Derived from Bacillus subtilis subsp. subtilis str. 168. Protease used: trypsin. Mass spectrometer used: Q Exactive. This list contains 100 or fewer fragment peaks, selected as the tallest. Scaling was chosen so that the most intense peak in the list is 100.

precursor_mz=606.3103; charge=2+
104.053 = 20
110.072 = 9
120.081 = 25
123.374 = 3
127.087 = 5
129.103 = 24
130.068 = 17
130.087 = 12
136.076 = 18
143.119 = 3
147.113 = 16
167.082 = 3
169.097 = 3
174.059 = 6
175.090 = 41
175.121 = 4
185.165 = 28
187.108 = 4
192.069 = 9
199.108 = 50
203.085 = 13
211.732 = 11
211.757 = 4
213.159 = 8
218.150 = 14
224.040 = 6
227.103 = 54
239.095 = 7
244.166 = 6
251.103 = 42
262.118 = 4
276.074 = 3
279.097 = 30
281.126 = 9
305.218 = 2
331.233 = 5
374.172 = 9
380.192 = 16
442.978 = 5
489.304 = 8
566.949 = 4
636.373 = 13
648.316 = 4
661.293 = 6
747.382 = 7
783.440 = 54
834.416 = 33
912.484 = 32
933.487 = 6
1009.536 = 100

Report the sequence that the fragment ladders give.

The precursor is at m/z 606.3103, its charge is 2+, and its neutral mass is 1210.606 Da.

Here is the y series, read from the C-terminus and starting from water plus a proton (19.018):
y1 147.113: +128.095 = K
y2 218.150: +71.037 = A
y3 331.233: +113.083 = L/I
y5 489.304: +158.071 = a gap, perhaps A + S, or G + T
y6 636.373: +147.069 = F
y7 783.440: +147.067 = F
y8 912.484: +129.044 = E
y9 1009.536: +97.052 = P
Spacing between the final y ion and MH+: 202.08 = a gap, perhaps A + M, or C + V, or D + S, or T + T

Together the steps give [gap 202.08]PEFF[gap 158.071]LAK, with each open stretch written as its mass. L is written for L/I.

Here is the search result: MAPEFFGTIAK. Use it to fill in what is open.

MA weighs 202.078, for the gap of 202.08.
GT weighs 158.069, for the gap of 158.071.
The peptide's calculated mass is 1210.606 Da.

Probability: 99%
Marked peaks:
y9: 1009.536
internal PE: 227.103
y7: 783.440
internal PE-28: 199.108
a2: 175.090
y8: 912.484
immonium F: 120.081
y1-18: 129.103
immonium M: 104.053
y1: 147.113
y2: 218.150
y6: 636.373
b2: 203.085
y1-17: 130.087
internal PEF: 374.172
y5: 489.304
y3: 331.233
internal AP: 169.097